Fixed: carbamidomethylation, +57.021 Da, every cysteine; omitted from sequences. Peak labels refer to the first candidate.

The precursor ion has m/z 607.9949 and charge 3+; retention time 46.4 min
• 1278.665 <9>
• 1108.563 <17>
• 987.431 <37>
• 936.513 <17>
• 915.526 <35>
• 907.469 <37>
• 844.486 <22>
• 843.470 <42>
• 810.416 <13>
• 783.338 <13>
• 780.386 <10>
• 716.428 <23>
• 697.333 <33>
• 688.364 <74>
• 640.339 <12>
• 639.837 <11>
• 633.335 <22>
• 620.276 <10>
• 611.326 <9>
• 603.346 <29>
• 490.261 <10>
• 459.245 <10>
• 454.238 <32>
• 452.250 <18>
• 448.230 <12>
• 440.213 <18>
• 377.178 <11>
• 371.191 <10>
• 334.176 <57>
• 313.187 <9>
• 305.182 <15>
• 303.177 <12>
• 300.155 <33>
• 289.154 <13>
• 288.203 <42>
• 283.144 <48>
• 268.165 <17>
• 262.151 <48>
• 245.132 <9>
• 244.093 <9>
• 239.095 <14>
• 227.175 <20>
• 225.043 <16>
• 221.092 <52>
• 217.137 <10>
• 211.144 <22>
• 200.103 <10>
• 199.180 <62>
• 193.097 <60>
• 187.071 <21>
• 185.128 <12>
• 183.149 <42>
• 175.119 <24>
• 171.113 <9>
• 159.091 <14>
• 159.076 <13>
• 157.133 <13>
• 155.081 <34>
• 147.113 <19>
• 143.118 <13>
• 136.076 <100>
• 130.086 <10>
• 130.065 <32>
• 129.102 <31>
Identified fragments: 147.113 (y1+ +K); 305.182 (y3+ +GT); 452.250 (y4+ +F); 936.513 (y9+); 1108.563 (y11+ +GD); 611.326 (y12++ +L); 1278.665 (y13+ +G); 639.837 (y13++); 688.364 (y14++ +P); 221.092 (b2+ +GY); 334.176 (b3+ +I); 129.102 (y1-H2O+); 130.086 (y1-NH3+); 193.097 (a2+); 244.093 (internal-GDA); 268.165 (internal-IPG); 440.213 (internal-PGLGD); 136.076 (immonium Y); 640.339 (y13++ 13C)
ID: GYIIPGLGDAGDKIFGTK
Estimated probability: 99%
Alternatives: -
Mods: none
Chemical formula: C84H132N20O25
Monoisotopic mass: 1820.9672 Da
Cleavages seen: 10 of 17
Protein: Uracil phosphoribosyltransferase (upp, B6EJU2)
Protein positions: 191-208
Observed mass: 1820.963 Da
Stretches of unproven order: G1-Y2, G8-D9, A10-I14, G16-T17

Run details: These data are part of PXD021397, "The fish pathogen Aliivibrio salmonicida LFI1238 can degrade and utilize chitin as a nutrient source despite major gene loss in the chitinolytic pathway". Sample organism: Aliivibrio salmonicida LFI1238. The sample: strain: LFI1238; medium: minimal medium with 1% beta-chitin as sole carbon source; time: mid-exponential phase. enzyme=trypsin. Recorded with HCD fragmentation (instrument: Q Exactive).